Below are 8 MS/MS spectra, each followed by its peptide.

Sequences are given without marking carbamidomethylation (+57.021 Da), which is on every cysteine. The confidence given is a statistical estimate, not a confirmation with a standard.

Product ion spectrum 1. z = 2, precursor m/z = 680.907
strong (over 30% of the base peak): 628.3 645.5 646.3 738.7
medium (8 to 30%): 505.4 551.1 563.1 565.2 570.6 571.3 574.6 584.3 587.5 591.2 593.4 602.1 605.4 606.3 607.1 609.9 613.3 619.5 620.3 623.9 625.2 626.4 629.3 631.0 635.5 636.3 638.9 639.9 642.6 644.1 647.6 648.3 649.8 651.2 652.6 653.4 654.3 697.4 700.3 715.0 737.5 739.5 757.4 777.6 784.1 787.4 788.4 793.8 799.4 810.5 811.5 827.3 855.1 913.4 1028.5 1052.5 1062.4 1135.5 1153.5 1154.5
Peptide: AK(+8.01)TELLLSAEAAK(+8.01), 0.99
Molecular formula: C47[13C]12H105N11[15N]4O20 | Calculated monoisotopic mass: 1359.7944 Da | Intensity explained: 16% | From protein: Early endosome antigen 1 (EEA1, Q15075) | Observed mass: 1359.799 Da
Marked peaks: 584.3 y6 | 645.5 y12²⁺ | 697.4 y7 | 777.6 b7 | 810.5 y8 | 811.5 y8+i | 1052.5 y10 | 1153.5 y11

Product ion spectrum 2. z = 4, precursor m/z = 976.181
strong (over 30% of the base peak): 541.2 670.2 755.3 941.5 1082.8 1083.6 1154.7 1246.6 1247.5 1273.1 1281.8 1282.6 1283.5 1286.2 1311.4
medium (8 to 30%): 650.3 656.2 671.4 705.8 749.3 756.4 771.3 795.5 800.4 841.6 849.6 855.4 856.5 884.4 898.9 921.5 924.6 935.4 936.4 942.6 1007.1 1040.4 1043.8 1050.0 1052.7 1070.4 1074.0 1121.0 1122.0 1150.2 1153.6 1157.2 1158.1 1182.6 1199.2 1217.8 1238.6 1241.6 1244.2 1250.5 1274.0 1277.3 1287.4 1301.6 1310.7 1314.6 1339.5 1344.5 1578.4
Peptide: K(+4.03)VDVDEYDENK(+4.03)FVDEEDGGDGQAGPDEGEVDSCLR(+6.02), 0.90
Molecular formula: C153[13C]6H231[2H]8N43O69S | Calculated monoisotopic mass: 3900.6939 Da | Intensity explained: 51% | From protein: Actin-related protein 2/3 complex subunit 5 (ARPC5, O15511) | Observed mass: 3900.695 Da
Marked peaks: 541.2 y4 | 656.2 y5 | 670.2 y12²⁺ | 705.8 y13²⁺ | 755.3 y6 | 756.4 y6+i | 795.5 b13²⁺ | 884.4 y7 or y17²⁺ | 941.5 y8 | 942.6 y8+i | 1007.1 b28³⁺ | 1050.0 b29³⁺ | 1070.4 y9 | 1082.8 b30³⁺ | 1157.2 y22²⁺ | 1182.6 b21²⁺ | 1246.6 b22²⁺ | 1273.1 b23-H2O²⁺ | 1281.8 b23²⁺ | 1282.6 y11 | 1283.5 y11+i | 1301.6 b24-H2O²⁺ | 1310.7 b24²⁺ | 1339.5 y12

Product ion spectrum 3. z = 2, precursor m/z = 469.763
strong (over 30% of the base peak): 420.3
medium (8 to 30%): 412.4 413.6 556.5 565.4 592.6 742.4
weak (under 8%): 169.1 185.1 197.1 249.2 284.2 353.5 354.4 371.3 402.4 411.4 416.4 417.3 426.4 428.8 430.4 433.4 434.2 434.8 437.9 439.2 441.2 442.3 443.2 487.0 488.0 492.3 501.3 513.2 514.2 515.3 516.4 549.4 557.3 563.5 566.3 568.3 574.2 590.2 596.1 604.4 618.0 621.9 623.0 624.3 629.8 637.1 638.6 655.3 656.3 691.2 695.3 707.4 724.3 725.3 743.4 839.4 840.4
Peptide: VPSSWQVK(+8.01), 0.99
Molecular formula: C37[13C]6H67N9[15N]2O12 | Calculated monoisotopic mass: 937.5113 Da | Intensity explained: 43% | From protein: Schlafen family member 5 (SLFN5, Q08AF3) | Observed mass: 937.511 Da
Marked peaks: 197.1 b2 | 420.3 y7²⁺ | 568.3 y4 | 655.3 y5 | 656.3 y5+i | 724.3 y6-H2O | 742.4 y6 | 743.4 y6+i | 839.4 y7 | 840.4 y7+i

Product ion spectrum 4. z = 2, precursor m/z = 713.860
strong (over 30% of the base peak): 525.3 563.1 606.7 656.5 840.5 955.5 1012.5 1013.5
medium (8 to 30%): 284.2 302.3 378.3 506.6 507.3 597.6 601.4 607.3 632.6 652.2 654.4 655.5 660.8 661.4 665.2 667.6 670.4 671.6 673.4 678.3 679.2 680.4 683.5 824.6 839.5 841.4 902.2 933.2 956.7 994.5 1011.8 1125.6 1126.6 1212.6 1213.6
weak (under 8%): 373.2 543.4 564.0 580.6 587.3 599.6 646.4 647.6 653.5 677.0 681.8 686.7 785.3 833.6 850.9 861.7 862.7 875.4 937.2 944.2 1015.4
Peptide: DVSLGDWEFGK(+8.01)R(+10.01), 0.99
Molecular formula: C51[13C]12H93N11[15N]6O20 | Calculated monoisotopic mass: 1425.7007 Da | Intensity explained: 60% | From protein: 182 kDa tankyrase-1-binding protein (TNKS1BP1, Q9C0C2) | Observed mass: 1425.705 Da
Marked peaks: 284.2 b3-H2O | 378.3 y3 | 507.3 y4-H2O | 525.3 y4 | 563.1 y9²⁺ | 587.3 b6 | 606.7 y10²⁺ | 654.4 y5 | 656.5 y11²⁺ | 840.5 y6 | 841.4 y6+i | 902.2 b8 | 955.5 y7 | 956.7 y7+i | 994.5 y8-H2O | 1012.5 y8 | 1013.5 y8+i | 1125.6 y9 | 1126.6 y9+i | 1212.6 y10 | 1213.6 y10+i

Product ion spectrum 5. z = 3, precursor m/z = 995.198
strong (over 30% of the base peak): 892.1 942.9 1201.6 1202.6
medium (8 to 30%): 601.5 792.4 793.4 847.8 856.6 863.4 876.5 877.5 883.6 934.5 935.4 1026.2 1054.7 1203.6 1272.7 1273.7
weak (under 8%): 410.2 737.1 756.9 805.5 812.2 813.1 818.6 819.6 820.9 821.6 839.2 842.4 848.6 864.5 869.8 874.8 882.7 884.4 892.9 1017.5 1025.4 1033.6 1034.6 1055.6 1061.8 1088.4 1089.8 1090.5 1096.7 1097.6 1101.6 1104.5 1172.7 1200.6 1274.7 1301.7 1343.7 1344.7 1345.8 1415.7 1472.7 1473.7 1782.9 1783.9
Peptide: ALQR(+10.01)PSAAAPQAENGPAAAPAVAAPAATEAPK(+8.01), 0.90
Molecular formula: C116[13C]12H209N33[15N]6O42 | Calculated monoisotopic mass: 2982.5642 Da | Intensity explained: 73% | From protein: Spliceosome associated factor 3, U4/U6 recycling protein (SART3, Q15020) | Observed mass: 2982.572 Da
Marked peaks: 601.5 y13²⁺ | 737.1 b15²⁺ | 756.9 y17²⁺ | 792.4 y8 | 793.4 y8+i | 805.5 b8 | 820.9 b17²⁺ | 842.4 y19²⁺ | 847.8 b18-H2O²⁺ or b18-NH3²⁺ | 856.6 b18²⁺ | 863.4 y9 | 864.5 y9+i | 876.5 b9 | 877.5 b9+i | 883.6 b19-NH3²⁺ | 892.1 b19²⁺ | 934.5 y10 | 935.4 y10+i | 1033.6 y11 | 1054.7 y23²⁺ | 1090.5 y24²⁺ | 1096.7 b24²⁺ | 1101.6 b11 | 1104.5 y12 | 1172.7 b12 | 1201.6 y13 | 1202.6 y13+i | 1272.7 y14 | 1273.7 y14+i | 1301.7 b13 | 1343.7 y15 | 1344.7 y15+i | 1415.7 b14 | 1472.7 b15 | 1782.9 b19 | 1783.9 b19+i

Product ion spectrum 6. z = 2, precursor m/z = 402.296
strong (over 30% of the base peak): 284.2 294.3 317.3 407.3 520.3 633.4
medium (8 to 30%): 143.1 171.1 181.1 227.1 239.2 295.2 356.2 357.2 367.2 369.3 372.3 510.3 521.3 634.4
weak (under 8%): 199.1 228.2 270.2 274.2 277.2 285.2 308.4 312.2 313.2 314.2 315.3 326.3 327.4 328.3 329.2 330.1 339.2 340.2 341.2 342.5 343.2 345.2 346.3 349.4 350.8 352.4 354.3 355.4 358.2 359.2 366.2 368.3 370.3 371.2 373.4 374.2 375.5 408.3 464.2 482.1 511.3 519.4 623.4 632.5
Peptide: GLLLLLR(+6.02), 0.90; or GLILLIR(+6.02), 0.05
These differ only by I and L, which have the same mass.
Molecular formula: C32[13C]6H72N10O8 | Calculated monoisotopic mass: 802.5736 Da | Intensity explained: 70% | Observed mass: 802.577 Da
Marked peaks for the leading candidate: 143.1 a2 | 171.1 b2 | 181.1 y1 | 284.2 b3 | 294.3 y2 | 317.3 y5²⁺ | 369.3 a4 | 407.3 y3 | 408.3 y3+i | 510.3 b5 | 511.3 b5+i | 520.3 y4 | 521.3 y4+i | 623.4 b6 | 633.4 y5 | 634.4 y5+i

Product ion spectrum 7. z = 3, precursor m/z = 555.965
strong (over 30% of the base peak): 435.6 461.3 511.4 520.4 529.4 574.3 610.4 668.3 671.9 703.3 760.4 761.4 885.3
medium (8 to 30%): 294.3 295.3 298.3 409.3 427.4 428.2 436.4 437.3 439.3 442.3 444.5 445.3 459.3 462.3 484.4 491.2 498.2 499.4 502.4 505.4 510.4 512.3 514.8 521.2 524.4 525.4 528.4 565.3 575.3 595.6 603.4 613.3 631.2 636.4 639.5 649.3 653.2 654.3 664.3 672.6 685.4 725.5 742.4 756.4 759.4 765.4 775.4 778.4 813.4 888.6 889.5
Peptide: K(+8.01)K(+8.01)NDFEQGELYLR(+10.01), 0.99
Molecular formula: C55[13C]18H114N12[15N]8O23 | Calculated monoisotopic mass: 1664.8732 Da | Intensity explained: 29% | From protein: Serine beta-lactamase-like protein LACTB, mitochondrial (LACTB, P83111) | Observed mass: 1664.873 Da
Marked peaks: 298.3 y2 | 461.3 y3 | 462.3 y3+i | 574.3 y4 | 575.3 y4+i | 603.4 b10²⁺ | 649.3 b5 | 703.3 y5 | 760.4 y6 | 761.4 y6+i | 765.4 y12²⁺ | 778.4 b6

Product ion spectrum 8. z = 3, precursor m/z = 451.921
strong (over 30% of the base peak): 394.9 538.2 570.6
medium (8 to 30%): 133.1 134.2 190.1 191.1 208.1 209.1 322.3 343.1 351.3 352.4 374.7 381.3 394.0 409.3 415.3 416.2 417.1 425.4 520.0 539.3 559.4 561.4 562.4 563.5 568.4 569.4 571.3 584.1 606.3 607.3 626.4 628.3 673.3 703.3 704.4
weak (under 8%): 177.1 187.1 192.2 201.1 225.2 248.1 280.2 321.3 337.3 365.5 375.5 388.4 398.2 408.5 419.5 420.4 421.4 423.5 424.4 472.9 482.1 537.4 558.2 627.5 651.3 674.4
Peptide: K(+4.03)FEEK(+4.03)FEQEK(+4.03), 0.95
Molecular formula: C61H80[2H]12N14O20 | Calculated monoisotopic mass: 1352.7366 Da | Intensity explained: 7% | From protein: Protein FAM13C (FAM13C, Q8NE31) | Observed mass: 1352.741 Da
Marked peaks: 133.1 y1-H2O | 381.3 a3 | 409.3 b3 or b6²⁺ | 537.4 y4

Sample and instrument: The biological material was derived from Homo sapiens. The sample: strain: RPE-1; material: cell lysate; extract: GFP nanotrap immunoprecipitation; silac channels: GFP (light), GFP-SNX3 (medium), GFP-SNX12 (heavy). The peptides come from proteins digested with trypsin. Mass spectrometer: LTQ Orbitrap Velos. Fragmentation method: CID. Low-resolution MS/MS; allow 0.5 m/z on fragment masses.